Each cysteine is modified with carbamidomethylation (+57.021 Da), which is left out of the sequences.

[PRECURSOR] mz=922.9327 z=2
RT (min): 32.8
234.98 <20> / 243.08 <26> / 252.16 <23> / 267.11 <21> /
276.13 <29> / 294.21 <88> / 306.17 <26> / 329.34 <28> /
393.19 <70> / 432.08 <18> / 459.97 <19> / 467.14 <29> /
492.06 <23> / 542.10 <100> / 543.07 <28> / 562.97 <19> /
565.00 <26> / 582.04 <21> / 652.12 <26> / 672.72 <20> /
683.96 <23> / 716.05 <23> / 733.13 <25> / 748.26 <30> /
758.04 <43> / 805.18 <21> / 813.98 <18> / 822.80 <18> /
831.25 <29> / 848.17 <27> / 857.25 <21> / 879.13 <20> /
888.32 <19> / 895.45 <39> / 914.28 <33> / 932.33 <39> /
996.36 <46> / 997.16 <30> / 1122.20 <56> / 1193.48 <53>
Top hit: SAM[Oxidation]SGDGQVTFGQAVVM[Oxidation]K
Posterior probability: 0.99
Modifications: oxidation on M3 and oxidation on M17
Elemental formula: C76H125N21O28S2
Calculated monoisotopic mass: 1843.8444 Da
Error: +3.5 ppm
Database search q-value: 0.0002
Precursor neutral mass: 1843.851 Da
Assignments: 276.13 y2-18, 294.21 y2, 306.17 b3, 393.19 y3 or b4, 432.08 b5-18, 492.06 y4, 565.00 b6, 733.13 b8-17, 748.26 y7, 831.25 b9-18, 895.45 y8, 914.28 parent-18^2, 932.33 b10-18, 996.36 y9, 997.16 y9 13C

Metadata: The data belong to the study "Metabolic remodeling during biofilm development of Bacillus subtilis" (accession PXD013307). The origin of the sample is Bacillus subtilis subsp. subtilis NCIB 3610 = ATCC 6051 = DSM 10. The sample: strain: NCIB 3610; material: pellicle biofilm cells; time: 32 h. Protease: trypsin. Dissociation method: HCD. Low-resolution MS/MS; allow 0.5 m/z on fragment masses.